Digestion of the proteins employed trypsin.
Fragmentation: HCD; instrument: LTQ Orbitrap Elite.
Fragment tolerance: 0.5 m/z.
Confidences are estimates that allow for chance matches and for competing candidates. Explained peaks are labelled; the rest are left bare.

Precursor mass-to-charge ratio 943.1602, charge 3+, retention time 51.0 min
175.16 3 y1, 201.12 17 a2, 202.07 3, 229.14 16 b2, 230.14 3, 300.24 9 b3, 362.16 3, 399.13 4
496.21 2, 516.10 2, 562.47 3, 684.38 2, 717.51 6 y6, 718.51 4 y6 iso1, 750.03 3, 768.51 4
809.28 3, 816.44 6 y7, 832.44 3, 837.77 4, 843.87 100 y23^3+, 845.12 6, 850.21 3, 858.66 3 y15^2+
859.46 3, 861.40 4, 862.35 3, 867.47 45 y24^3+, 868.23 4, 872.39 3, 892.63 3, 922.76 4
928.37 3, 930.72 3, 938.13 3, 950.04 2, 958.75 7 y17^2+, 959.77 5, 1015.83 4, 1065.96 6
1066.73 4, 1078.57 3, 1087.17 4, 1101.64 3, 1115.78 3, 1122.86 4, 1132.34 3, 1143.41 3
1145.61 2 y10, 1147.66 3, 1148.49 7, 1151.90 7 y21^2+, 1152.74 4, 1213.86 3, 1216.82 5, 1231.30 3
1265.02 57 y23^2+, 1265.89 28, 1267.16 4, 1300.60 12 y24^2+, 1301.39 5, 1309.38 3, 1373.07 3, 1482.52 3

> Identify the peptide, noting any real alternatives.
DIAPEGDTLAETNKNLDTIVSVIKDR
ID confidence: 0.99

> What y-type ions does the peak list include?
y1, y6, y7, y10, y15, y17, y21, y23 and y24.

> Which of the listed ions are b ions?
b2 and b3.

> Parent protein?
Xylose isomerase (xylA, B8I1T2, Ruminiclostridium cellulolyticum), residues 104 to 129.